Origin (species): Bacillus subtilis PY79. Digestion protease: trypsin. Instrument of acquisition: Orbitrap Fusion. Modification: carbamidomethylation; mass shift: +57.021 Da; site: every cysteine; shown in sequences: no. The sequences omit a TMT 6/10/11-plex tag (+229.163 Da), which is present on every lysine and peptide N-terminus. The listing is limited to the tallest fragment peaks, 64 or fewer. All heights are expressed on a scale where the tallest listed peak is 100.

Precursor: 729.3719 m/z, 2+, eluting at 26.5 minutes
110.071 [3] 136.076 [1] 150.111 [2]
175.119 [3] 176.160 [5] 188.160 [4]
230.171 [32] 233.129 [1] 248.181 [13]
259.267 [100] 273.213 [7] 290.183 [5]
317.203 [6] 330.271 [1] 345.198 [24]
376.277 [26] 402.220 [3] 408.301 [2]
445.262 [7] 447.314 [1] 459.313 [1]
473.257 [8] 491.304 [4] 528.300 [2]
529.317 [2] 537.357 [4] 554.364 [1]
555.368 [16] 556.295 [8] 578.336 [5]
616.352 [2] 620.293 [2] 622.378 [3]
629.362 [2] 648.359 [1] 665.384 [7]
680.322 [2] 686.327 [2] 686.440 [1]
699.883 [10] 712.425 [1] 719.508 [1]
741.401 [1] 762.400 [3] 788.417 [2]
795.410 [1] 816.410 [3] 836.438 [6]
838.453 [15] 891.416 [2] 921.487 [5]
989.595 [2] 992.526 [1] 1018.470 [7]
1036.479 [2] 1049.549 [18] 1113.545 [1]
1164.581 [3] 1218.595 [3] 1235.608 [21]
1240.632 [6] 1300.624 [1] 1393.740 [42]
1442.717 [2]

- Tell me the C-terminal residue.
  Lysine, i.e. K.

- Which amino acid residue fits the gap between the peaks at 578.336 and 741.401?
  The residue matching the gap of 163.065 is tyrosine (Y), residue mass 163.063.

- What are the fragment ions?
  230.171: tag ion, 376.277: y1, 345.198: b1, 1049.549: y8-CH4SO, 838.453: y5, 556.295: b4-CH4SO, 473.257: b3, 1018.470: b8-CH4SO, 445.262: a3, 317.203: a1, 578.336: y3, 921.487: y6-CH4SO, 491.304: y2, 402.220: b2, 816.410: b6-CH4SO, 620.293: b4, 741.401: y4, 136.076: imm Y, 992.526: y7-CH4SO, 1113.545: y8

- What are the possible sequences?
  {"N(+0.98)GAM(+15.99)PYSDK": 0.99}